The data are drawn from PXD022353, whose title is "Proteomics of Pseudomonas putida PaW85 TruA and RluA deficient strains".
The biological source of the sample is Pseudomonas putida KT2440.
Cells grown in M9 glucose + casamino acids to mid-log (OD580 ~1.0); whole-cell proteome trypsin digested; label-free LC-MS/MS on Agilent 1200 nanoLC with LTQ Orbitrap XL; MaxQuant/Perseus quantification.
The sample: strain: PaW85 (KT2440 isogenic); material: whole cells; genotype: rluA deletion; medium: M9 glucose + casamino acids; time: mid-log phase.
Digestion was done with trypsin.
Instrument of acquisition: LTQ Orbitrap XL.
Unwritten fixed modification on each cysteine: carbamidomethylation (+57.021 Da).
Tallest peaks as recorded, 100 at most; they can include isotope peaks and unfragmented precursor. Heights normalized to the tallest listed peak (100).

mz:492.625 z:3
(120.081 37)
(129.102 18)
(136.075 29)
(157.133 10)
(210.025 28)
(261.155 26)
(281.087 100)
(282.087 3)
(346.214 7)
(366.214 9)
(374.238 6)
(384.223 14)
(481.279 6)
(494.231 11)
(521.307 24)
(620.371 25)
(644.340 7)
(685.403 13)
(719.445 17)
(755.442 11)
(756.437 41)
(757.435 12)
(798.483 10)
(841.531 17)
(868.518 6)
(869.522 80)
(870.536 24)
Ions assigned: 120.081: F immonium; 129.102: y_1-H2O; 136.075: Y immonium; 261.155: y_2; 346.214: int. VVF; 366.214: b_4-H2O; 374.238: y_3; 384.223: b_4; 481.279: b_5; 521.307: y_4; 620.371: y_5; 644.340: b_6; 719.445: y_6
Sequence: QVGVPYIVVFLNK [99%]
Mods: none | Formula: C72H114N16O17 | Matched intensity: 38% | Bonds covered: 8 of 12 | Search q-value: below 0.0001 | Order not fixed by the main ion series: Q1-V4, N12-K13